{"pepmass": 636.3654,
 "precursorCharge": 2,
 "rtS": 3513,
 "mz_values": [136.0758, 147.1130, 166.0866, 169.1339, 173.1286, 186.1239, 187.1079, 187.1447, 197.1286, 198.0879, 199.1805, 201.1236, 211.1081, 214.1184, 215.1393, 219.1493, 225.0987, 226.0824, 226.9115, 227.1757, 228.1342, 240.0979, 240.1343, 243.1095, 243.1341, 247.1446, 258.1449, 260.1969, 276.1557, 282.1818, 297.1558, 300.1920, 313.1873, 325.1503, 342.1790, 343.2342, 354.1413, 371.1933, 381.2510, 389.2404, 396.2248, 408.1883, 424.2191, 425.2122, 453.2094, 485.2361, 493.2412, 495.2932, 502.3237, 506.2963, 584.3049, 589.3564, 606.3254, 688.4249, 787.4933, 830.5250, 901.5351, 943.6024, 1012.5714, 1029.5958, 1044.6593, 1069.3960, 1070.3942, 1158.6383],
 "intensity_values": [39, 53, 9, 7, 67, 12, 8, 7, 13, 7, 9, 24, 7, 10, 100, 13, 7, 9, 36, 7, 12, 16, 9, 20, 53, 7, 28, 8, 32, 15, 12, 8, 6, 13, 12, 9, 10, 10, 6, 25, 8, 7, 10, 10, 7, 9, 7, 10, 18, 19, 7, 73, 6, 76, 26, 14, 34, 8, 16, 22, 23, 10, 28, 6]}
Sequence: LEQNVVSLIEK, 99%
Mods: none | Formula: C56H98N14O19 | Mass error: +2.3 ppm | Backbone bonds with an ion: 10 of 10 | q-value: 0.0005 | Order not shown by the fragments: none
Fragment ions: 147.1130 y1, 173.1286 SL-CO internal, 186.1239 NV-CO internal, 187.1079 VS internal, 199.1805 LI-CO internal, 201.1236 SL internal, 214.1184 NV internal, 215.1393 a2, 227.1757 LI internal, 243.1095 QN internal, 243.1341 b2, 258.1449 y2-H2O, 276.1557 y2, 282.1818 VSL-H2O internal, 300.1920 VSL internal, 313.1873 NVV internal, 342.1790 QNV internal, 371.1933 b3, 389.2404 y3, 485.2361 b4, 502.3237 y4, 506.2963 y9-H2O^2+, 584.3049 b5, 589.3564 y5, 688.4249 y6, 787.4933 y7, 901.5351 y8, 1012.5714 y9-NH3, 1029.5958 y9, 1158.6383 y10

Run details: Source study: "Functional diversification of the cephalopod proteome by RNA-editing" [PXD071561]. The sample was sourced from Doryteuthis pealeii. Proteolytic enzyme: trypsin. Tandem mass spectra were obtained on Orbitrap Exploris 480 by means of HCD fragmentation.